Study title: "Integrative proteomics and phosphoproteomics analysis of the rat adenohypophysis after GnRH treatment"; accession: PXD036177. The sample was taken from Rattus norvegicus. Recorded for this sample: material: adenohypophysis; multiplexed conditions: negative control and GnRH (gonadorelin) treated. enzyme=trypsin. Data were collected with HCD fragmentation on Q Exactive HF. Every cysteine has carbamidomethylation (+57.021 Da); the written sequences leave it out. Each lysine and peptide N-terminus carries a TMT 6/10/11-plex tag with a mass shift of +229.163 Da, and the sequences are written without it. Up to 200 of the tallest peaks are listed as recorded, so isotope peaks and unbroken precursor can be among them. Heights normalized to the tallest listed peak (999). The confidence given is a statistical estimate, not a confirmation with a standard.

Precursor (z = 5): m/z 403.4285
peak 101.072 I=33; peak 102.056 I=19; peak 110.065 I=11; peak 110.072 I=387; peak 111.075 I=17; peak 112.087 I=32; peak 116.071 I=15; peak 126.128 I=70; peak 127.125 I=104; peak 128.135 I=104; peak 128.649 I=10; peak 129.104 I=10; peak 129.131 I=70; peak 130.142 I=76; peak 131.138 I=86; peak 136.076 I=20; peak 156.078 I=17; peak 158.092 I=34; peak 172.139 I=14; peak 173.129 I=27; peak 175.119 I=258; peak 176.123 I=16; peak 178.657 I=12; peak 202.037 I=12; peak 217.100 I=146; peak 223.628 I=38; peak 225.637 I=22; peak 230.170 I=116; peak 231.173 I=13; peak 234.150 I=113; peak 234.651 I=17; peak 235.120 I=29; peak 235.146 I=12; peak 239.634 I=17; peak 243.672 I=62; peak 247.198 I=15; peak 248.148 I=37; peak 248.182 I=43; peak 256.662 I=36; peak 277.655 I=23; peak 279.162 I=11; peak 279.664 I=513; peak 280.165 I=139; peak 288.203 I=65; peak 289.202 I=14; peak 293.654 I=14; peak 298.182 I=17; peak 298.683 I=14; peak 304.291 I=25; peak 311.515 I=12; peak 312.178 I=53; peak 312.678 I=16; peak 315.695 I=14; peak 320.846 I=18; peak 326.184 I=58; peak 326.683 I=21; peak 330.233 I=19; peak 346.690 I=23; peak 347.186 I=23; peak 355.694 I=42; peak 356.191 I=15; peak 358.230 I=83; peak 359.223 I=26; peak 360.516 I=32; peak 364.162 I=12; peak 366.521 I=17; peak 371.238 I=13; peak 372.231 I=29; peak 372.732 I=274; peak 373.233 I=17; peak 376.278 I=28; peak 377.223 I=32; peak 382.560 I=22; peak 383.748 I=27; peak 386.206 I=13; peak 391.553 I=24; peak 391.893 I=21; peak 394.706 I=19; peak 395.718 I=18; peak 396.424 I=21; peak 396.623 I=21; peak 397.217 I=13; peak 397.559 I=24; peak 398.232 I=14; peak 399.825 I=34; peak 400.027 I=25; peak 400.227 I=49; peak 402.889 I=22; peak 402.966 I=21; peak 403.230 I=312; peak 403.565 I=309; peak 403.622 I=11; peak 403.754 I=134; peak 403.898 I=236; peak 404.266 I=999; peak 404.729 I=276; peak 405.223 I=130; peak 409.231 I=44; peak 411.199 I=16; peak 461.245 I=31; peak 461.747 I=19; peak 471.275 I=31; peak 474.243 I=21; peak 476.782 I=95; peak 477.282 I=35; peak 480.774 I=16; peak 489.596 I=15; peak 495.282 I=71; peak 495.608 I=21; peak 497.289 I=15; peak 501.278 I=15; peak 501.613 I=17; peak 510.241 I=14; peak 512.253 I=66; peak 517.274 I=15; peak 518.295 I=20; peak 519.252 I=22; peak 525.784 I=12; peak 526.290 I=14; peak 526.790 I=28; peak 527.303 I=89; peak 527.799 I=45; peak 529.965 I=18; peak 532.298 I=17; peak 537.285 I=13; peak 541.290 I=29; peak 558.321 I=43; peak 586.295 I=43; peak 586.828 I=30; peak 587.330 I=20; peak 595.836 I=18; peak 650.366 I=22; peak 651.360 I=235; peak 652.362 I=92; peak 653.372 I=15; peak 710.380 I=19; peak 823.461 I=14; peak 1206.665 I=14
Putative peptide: QHQSIHTGEKPHR
Estimated probability: 99%
Modifications: only the fixed ones
Molecular formula: C81[13C]8H143N27[15N]2O24
Monoisotopic mass: 2012.1070 Da
Matched intensity: 29%
Stretches of unproven order: Q3-S4, G8-E9
Annotation: y1 +R (175.119), y2 +H (312.178), y3 +P (409.231), y4²⁺ +K (383.748), y6²⁺ +GE (476.782), y7²⁺ +T (527.303), y8²⁺ +H (595.836), y8³⁺ (397.559), b1 +Q (358.230), b2 +H (495.282), b2²⁺ (248.148), b4 +QS (710.380), b4²⁺ (355.694), b5 +I (823.461), b6³⁺ +H (320.846), y1-NH3 (158.092), y7-H2O²⁺ (518.295), y8-H2O²⁺ (586.828), b2-NH3²⁺ (239.634), b4-H2O²⁺ (346.690), a1 (330.233), precursor-H2O⁵⁺ (399.825), precursor-NH3⁵⁺ (400.027), Q immonium (101.072), E immonium (102.056), H immonium (110.072), R-NH3 immonium (112.087), whole tag (230.170), tag reporter (126.128), tag reporter (127.125), tag reporter (128.135), tag reporter (129.131), tag reporter (130.142), tag reporter (131.138), H immonium 13C (111.075), y1 13C (176.123), whole tag 13C (231.173), precursor-NH3⁵⁺ 13C (400.227), y6²⁺ 13C (477.282), y8-H2O²⁺ 13C (587.330)